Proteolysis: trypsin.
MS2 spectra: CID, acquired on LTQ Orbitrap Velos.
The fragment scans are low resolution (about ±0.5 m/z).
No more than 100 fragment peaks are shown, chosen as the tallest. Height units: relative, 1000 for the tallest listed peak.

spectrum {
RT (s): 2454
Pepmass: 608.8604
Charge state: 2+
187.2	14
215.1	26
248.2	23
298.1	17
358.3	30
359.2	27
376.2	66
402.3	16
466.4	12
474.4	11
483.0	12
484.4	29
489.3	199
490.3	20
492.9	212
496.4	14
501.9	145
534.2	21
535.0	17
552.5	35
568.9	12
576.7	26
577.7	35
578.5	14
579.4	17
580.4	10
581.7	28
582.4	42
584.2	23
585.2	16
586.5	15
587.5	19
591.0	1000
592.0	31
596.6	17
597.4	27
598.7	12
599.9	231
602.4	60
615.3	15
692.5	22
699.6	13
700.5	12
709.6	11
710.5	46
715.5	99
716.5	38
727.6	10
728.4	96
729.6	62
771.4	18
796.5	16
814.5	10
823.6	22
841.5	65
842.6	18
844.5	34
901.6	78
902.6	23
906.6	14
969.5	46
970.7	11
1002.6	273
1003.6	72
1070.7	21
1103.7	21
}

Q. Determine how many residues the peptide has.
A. It has 11 residues.

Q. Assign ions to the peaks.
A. 248.2 y2, 376.2 y3, 489.3 y4, 602.4 y5, 715.5 y6, 844.5 y7, 901.6 y8, 1002.6 y9, 501.9 y9++, 1103.7 y10, 552.5 y10++, 215.1 b2, 728.4 b7, 841.5 b8, 969.5 b9, 1070.7 b10, 492.9 y9-H2O++, 484.4 b5-H2O, 597.4 b6-H2O, 710.5 b7-H2O, 823.6 b8-H2O, 599.9 precursor-H2O++, 490.3 y4 isotope, 716.5 y6 isotope, 842.6 b8 isotope, 902.6 y8 isotope, 970.7 b9 isotope, 1003.6 y9 isotope

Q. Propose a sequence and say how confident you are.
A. ITTGELIIQTK, confident, 99%